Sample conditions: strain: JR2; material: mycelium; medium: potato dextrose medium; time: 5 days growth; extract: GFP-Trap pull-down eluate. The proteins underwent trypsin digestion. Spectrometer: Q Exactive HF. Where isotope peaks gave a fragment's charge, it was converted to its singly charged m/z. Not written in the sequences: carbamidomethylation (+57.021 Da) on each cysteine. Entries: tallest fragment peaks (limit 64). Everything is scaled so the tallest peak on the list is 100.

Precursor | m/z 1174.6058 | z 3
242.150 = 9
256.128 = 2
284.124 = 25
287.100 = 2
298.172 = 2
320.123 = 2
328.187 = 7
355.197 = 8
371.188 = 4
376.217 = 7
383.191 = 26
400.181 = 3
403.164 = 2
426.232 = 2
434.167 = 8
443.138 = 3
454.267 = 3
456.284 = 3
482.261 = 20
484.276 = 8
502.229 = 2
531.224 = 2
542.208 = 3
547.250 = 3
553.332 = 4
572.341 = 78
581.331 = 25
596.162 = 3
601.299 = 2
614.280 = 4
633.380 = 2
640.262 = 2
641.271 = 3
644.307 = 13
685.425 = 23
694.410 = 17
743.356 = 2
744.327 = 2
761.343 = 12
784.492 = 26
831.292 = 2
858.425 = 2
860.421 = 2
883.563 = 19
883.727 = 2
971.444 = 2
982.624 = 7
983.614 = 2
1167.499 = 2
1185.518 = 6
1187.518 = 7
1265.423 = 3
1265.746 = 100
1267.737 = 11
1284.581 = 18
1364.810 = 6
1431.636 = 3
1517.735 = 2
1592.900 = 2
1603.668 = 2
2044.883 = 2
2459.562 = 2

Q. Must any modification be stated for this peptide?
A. None.

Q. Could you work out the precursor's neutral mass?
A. 3520.796 Da, obtained as 3 × (m/z − 1.00728).

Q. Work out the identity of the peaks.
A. y4 at 376.217, y6 at 572.341, y7 at 685.425, y8 at 784.492, y9 at 883.563, y10 at 982.624, y13 at 1265.746, y13²⁺ at 633.380, y14 at 1364.810, y16 at 1592.900, b3 at 242.150, b5 at 484.276, b6 at 644.307, b11 at 1185.518, b12 at 1284.581, b13 at 1431.636, b15 at 1603.668, b19 at 2044.883, b11-H2O at 1167.499, a5 at 456.284, int PGE at 284.124, int GDN at 287.100, int FGD at 320.123, int LVD at 328.187, int PVTG at 355.197, int VPGE at 383.191, int GDNL at 400.181, int LEC at 403.164, int PVTGA at 426.232, int FGDN at 434.167, int PDDD at 443.138, int PGEVV at 482.261, int PDDDV at 542.208, int PGEVVV at 581.331

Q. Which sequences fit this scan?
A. GLALECPDDDVVFGDNLVDIVPGEVVVIPVTGAK, probability 99%

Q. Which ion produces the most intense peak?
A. m/z 1265.746 = y13; the last 13 residues (PGEVVVIPVTGAK), charge 1+.